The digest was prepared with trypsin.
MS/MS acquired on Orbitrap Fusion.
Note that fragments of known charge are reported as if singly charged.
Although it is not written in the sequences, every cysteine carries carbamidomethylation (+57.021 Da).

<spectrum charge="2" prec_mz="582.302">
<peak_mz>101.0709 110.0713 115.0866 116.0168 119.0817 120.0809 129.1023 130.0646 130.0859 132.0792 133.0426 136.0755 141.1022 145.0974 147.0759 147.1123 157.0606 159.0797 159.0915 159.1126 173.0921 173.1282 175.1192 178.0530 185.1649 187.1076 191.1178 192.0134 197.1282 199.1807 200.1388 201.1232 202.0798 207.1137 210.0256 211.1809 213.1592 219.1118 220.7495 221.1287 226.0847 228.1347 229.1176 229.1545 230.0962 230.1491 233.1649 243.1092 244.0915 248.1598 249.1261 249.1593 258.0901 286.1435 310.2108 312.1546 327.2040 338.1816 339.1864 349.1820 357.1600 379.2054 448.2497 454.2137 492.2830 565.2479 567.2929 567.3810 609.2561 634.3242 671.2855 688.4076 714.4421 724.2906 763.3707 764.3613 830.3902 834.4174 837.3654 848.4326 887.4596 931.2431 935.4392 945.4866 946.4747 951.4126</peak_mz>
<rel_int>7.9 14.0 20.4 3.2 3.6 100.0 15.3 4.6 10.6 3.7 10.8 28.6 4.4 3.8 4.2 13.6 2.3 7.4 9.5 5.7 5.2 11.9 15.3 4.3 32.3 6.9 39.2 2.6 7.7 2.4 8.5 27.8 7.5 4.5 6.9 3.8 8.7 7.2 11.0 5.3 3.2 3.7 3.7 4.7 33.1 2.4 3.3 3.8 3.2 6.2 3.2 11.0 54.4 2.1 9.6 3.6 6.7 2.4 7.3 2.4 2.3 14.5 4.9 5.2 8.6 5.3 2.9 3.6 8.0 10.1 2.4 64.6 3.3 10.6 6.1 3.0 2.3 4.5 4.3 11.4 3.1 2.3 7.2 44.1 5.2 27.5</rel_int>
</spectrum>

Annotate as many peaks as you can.
y_1 = 147.1123 | y_2 = 248.1598 | y_4 = 492.2830 | y_6 = 688.4076 | y_7 = 848.4326 | y_8 = 945.4866 | b_2 = 219.1118 | y_1-H2O = 129.1023 | y_1-NH3 = 130.0859 | y_2-H2O = 230.1491 | a_2 = 191.1178 | PVL internal = 310.2108 | CPV internal = 357.1600 | PCPV internal = 454.2137 | PCPVL internal = 567.2929 | imm. F = 120.0809 | imm. C(cam) = 133.0426

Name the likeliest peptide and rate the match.
FAPCPVLMTK (confident)